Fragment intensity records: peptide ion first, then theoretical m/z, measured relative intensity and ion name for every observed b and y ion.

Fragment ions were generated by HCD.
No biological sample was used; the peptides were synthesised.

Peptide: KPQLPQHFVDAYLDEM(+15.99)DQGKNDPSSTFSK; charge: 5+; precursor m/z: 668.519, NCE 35
147.1128 29 y1+
226.1550 15 b2+
234.1448 32 y2+
354.2136 7 b3+
377.1925 18 y7++
381.2133 19 y3+
415.2376 30 b7++
467.2976 13 b4+
482.2609 15 y4+
488.7718 33 b8++
538.3060 19 b9++
555.7749 3 y10++
569.2930 24 y5+
584.2856 7 y11++
595.8195 77 b10++
631.3380 100 b11++
648.3149 7 y12++
656.3250 25 y6+
692.4090 21 b6+
705.8284 13 y13++
712.8697 39 b12++
753.3777 61 y7+
769.4117 10 b13++
779.3461 7 y14++
826.9252 12 b14++
829.4679 13 b7+
868.4047 6 y8+
891.4465 4 b15++
901.3809 7 y16++
982.4476 9 y9+
1167.5641 5 y11+

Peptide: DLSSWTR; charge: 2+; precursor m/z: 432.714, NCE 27
175.1190 3 y1+
229.1183 17 b2+
275.1426 1 y4++
276.1666 4 y2+
316.1503 2 b3+
318.6586 1 y5++
462.2459 10 y3+
549.2780 20 y4+
636.3100 100 y5+
749.3940 1 y6+

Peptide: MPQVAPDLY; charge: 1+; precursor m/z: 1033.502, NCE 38
182.0812 5 y1+
229.1005 12 b2+
295.1652 11 y2+
357.1591 100 b3+
410.1922 1 y3+
456.2275 29 b4+
507.2449 10 y4+
527.2646 6 b5+
578.2820 2 y5+
739.3444 1 b7+
852.4284 1 b8+

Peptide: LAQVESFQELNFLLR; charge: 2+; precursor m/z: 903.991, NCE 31
175.1190 20 y1+
185.1284 23 b2+
288.2030 17 y2+
313.1870 100 b3+
401.2871 16 y3+
412.2554 18 b4+
516.7955 1 y8++
541.2980 8 b5+
548.3555 14 y4+
628.3301 5 b6+
662.3984 23 y5+
775.4825 21 y6+
811.9305 1 y13++
903.4570 1 b8+
904.5251 29 y7+
1032.5836 34 y8+
1179.6521 26 y9+
1266.6841 50 y10+
1395.7267 49 y11+
1406.6951 1 b12+
1494.7952 21 y12+
1622.8536 1 y13+

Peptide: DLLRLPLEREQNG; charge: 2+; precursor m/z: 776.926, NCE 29
190.0822 3 y2+
229.1183 11 b2+
342.2024 7 b3+
498.3035 11 b4+
528.2776 1 y9++
553.8376 7 b9++
603.2845 10 y5+
606.3282 4 y10++
611.3875 8 b5+
618.3589 8 b10++
662.8702 3 y11++
682.3882 3 b11++
719.4122 100 y12++
732.3271 3 y6+
739.4097 11 b12++
821.5244 5 b7+
942.4639 20 y8+
950.5670 10 b8+
1055.5480 11 y9+

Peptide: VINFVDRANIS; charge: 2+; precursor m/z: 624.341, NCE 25
106.0499 3 y1+
213.1598 53 b2+
219.1339 14 y2+
327.2027 35 b3+
333.1768 1 y3+
404.2140 1 y4+
422.7374 1 b7++
458.2560 2 b8++
461.2431 1 y8++
474.2711 13 b4+
515.2775 31 b9++
518.2645 6 y9++
560.3151 5 y5+
571.8195 16 b10++
573.3395 3 b5+
574.8066 4 y10++
675.3420 28 y6+
688.3665 1 b6+
774.4105 42 y7+
844.4676 3 b7+
915.5047 8 b8+
921.4789 33 y8+
1029.5476 47 b9+
1035.5217 100 y9+
1142.6317 2 b10+
1148.6058 4 y10+